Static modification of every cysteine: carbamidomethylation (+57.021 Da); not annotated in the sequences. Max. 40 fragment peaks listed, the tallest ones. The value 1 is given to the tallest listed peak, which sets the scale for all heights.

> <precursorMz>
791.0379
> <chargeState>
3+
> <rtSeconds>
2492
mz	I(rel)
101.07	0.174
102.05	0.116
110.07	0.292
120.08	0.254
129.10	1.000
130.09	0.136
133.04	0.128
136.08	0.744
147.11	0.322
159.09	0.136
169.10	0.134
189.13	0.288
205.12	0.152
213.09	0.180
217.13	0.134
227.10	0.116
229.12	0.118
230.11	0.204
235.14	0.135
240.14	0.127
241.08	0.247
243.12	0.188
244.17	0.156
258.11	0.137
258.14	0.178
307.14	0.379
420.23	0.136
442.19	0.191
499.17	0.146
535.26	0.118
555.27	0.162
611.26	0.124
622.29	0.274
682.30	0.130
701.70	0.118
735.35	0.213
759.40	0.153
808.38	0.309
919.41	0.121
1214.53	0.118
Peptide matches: {"QEEELAKIESDYQSVSDLCK": "probable"}
Modifications: only the fixed ones | Molecular formula: C99H159N25O40S | Calculated mass: 2370.0897 Da | Error: +0.9 ppm | Matched intensity: 61% | Cleavages seen: 8 of 19 | Precursor neutral mass: 2370.092 Da | Order not shown by the fragments: Q1-E2, E3-S10, D11-Q13, S14-V15
Explained peaks:
101.07 a1
102.05 E immonium
129.10 y1-H2O
130.09 y1-NH3
133.04 C(cam) immonium
136.08 Y immonium
147.11 y1
229.12 int. DL
230.11 a2
241.08 b2-NH3
258.11 b2
307.14 y2
420.23 y3
499.17 b4-NH3
535.26 y4
611.26 b5-H2O
622.29 y5
682.30 b6-H2O
808.38 y7
919.41 y8-NH3
1214.53 y10

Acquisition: The sample: run type: standard. Spectra were acquired by HCD fragmentation. The sample consists of synthetic peptides.